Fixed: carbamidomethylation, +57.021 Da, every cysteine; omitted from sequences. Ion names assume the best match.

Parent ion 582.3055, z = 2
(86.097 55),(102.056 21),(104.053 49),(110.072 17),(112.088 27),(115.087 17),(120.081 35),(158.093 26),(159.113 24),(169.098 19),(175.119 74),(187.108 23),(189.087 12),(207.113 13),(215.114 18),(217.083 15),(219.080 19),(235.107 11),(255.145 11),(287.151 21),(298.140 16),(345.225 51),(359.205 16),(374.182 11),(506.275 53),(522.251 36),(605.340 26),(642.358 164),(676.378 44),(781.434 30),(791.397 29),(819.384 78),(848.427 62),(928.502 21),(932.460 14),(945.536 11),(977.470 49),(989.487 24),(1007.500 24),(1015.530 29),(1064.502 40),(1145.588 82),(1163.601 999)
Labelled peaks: y(1) at 175.119, y(3) at 345.225, y(6) at 642.358, y(8) at 945.536, b(2) at 219.080, b(4) at 522.251, b(7) at 819.384, b(8) at 932.460, b(9) at 989.487, y(1)-17 at 158.093, y(2)-17 at 215.114, y(7)-17 at 781.434, y(8)-17 at 928.502, y(9)-17 at 1015.530, precursor at 1163.601, int(PAE) at 298.140, imm L/I at 86.097, imm E at 102.056, imm M at 104.053, imm R-17 at 112.088, imm F at 120.081
Best match: MSFRPAEIGR (prob. 0.99)
Mods: none
Formula: C50H82N16O14S
Calculated monoisotopic mass: 1162.5917 Da
Precursor mass error: +4.1 ppm
Explained intensity: 74%
Bond coverage: 5 of 9
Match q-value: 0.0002
Source protein: Dihydroorotase (pyrC, A0ABY3ZA97)
Position in protein: 353-362
Taxon: Streptomyces rimosus
Order not shown by the fragments: M1-S2, F3-R4, P5-E7

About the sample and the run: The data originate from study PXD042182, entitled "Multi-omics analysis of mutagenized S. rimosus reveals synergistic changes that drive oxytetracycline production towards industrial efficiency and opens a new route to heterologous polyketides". The biological material was derived from Streptomyces rimosus subsp. rimosus. Experimental condition: material: cells. The protease here was trypsin. Run on Q Exactive HF. The peak lists were processed by MaxQuant, which moves fragments of known charge to their 1+ m/z.